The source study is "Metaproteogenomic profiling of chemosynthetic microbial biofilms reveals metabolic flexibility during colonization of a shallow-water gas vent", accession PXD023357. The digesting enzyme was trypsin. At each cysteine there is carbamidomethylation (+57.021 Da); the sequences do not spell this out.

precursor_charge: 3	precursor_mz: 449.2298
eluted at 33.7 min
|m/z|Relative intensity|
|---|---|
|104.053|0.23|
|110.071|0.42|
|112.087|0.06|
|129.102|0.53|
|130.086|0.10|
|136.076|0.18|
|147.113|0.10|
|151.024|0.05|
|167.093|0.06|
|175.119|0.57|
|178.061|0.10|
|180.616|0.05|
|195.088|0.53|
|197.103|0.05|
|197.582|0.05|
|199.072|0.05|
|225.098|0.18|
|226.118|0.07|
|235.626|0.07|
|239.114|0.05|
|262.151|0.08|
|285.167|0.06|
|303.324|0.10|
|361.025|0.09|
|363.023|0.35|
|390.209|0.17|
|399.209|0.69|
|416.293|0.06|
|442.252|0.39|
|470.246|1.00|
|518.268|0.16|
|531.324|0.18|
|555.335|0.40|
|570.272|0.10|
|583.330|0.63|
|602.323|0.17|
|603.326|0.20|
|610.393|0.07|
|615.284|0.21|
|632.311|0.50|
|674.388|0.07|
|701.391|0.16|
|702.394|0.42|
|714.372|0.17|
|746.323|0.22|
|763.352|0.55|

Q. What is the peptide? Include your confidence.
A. RQNAIMNQQSR (prob. 99%)

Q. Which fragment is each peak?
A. 104.053 = imm(M), 112.087 = imm(R-NH3), 175.119 = y1+, 235.626 = b4++, 262.151 = y2+, 285.167 = b2+, 390.209 = y3+, 399.209 = b3+, 442.252 = a4+, 470.246 = b4+, 518.268 = y4+, 555.335 = a5+, 583.330 = b5+, 615.284 = y5-NH3+, 632.311 = y5+, 714.372 = b6+, 746.323 = y6-NH3+, 763.352 = y6+

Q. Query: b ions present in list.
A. b2, b3, b4, b5 and b6.